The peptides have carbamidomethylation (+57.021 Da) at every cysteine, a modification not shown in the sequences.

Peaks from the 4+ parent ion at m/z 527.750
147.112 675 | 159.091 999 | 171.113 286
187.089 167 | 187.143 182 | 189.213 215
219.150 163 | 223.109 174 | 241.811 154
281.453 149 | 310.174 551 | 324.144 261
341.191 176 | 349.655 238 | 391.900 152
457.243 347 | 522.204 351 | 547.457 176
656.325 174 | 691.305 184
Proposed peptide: HWDTWNEGKFNHVFYK - probable
PTMs: none
Share of listed intensity explained: 55%
Cleavages seen: 4 of 15
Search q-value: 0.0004
Peaks accounted for:
| m/z | ion |
|---|---|
| 147.112 | y1+ |
| 159.091 | imm(W) |
| 310.174 | y2+ |
| 324.144 | b2+ |
| 457.243 | y3+ |
| 522.204 | b4-H2O+ |

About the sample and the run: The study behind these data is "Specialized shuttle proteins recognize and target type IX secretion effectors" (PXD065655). Sample source (organism): Flavobacterium johnsoniae. Sample details: strain: CJ1827 (streptomycin-resistant derivative of ATCC 17061); material: cell lysate; medium: Casitone Yeast Extract (CYE); extract: anti-GFP co-immunoprecipitation after DSSO cross-linking. Protease used: trypsin. Spectra from Q Exactive Plus. The peak lists were processed by MaxQuant, which moves fragments of known charge to their 1+ m/z.